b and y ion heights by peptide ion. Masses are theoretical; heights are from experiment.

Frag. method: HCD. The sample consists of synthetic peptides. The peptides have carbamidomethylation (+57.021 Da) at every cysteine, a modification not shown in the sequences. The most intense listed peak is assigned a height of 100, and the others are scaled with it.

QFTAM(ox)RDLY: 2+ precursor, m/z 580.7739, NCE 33
182.081	93	y1
276.134	24	b2
295.165	12	y2
376.181	2	b6 2+
377.182	8	b3
392.687	43	y6 2+
410.192	2	y3
433.695	2	b7 2+
443.210	3	y7 2+
566.293	50	y4
713.329	56	y5
784.366	66	y6
866.383	7	b7
885.413	100	y7
979.467	4	b8
1032.482	15	y8

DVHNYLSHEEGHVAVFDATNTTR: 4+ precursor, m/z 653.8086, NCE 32
175.119	17	y1
215.103	4	b2
246.132	2	y4 2+
276.167	6	y2
296.656	3	y5 2+
352.162	14	b3
377.214	13	y3
463.222	4	y8 2+
466.204	7	b4
473.541	43	b12 3+
483.725	2	b8 2+
491.257	35	y4
506.564	30	b13 3+
512.757	2	y9 2+
530.243	49	b14 3+
548.246	4	b9 2+
563.266	10	b15 3+
592.305	47	y5
595.283	2	y16 3+
597.809	2	y11 2+
612.288	2	b16 3+
612.768	3	b10 2+
629.268	9	b5
641.278	13	b11 2+
650.631	16	b17 3+
663.342	53	y6
709.808	100	b12 2+
742.352	10	b6
759.342	21	b13 2+
778.369	69	y7
794.861	35	b14 2+
829.384	6	b7
844.395	10	b15 2+
892.422	2	y16 2+
925.437	63	y8
966.443	3	b8
975.442	8	b17 2+
1024.506	25	y9
1095.543	17	y10
1224.528	2	b10
1281.549	8	b11

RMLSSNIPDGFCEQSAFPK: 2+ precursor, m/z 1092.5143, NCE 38
147.113	33	y1
244.166	100	y2
391.234	19	y3
549.303	5	y5
575.297	4	b5
689.340	25	b6
802.424	79	b7
1014.504	45	b9
1071.525	7	b10
1218.594	17	b11

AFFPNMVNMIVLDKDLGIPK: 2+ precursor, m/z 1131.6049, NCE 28
147.113	3	y1
219.113	13	b2
244.166	66	y2
366.181	3	b3
414.271	3	y4
527.355	9	y5
708.317	12	b6
770.477	8	y7
807.386	4	b7
885.504	9	y8
949.018	100	y17 2+
998.588	16	y9
1022.552	44	y18 2+
1052.469	4	b9
1097.656	17	y10
1165.553	4	b10
1210.741	9	y11
1264.622	8	b11
1341.781	8	y12
1455.824	20	y13
1554.892	11	y14

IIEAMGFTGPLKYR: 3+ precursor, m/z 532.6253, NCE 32
175.119	11	y1
227.175	39	b2
338.182	16	y2
338.711	4	y5 2+
356.218	9	b3
367.221	9	y6 2+
417.745	17	y7 2+
427.255	1	b4
466.277	9	y3
491.279	15	y8 2+
519.790	47	y9 2+
579.361	1	y4
585.310	57	y10 2+
620.829	57	y11 2+
685.350	100	y12 2+
733.436	64	y6
741.892	25	y13 2+
834.483	73	y7
981.552	21	y8
1038.573	56	y9
1169.614	14	y10
1240.651	6	y11

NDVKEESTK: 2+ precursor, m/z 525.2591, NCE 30
147.113	45	y1
230.077	85	b2
248.160	6	y2
329.146	40	b3
335.193	24	y3
410.724	94	y7 2+
464.235	19	y4
468.238	48	y8 2+
586.283	7	b5
593.278	74	y5
715.326	5	b6
721.373	100	y6
820.441	43	y7
935.468	7	y8

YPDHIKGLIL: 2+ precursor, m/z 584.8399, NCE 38
132.102	56	y1
245.186	71	y2
261.123	22	b2
376.150	27	b3
397.268	16	y7 2+
406.208	9	b7 2+
462.751	18	b8 2+
503.308	19	y9 2+
513.209	77	b4
543.386	47	y5
626.293	78	b5
656.471	17	y6
754.388	22	b6
793.529	17	y7
811.410	62	b7
908.556	9	y8
924.494	100	b8
1005.609	9	y9
1037.578	9	b9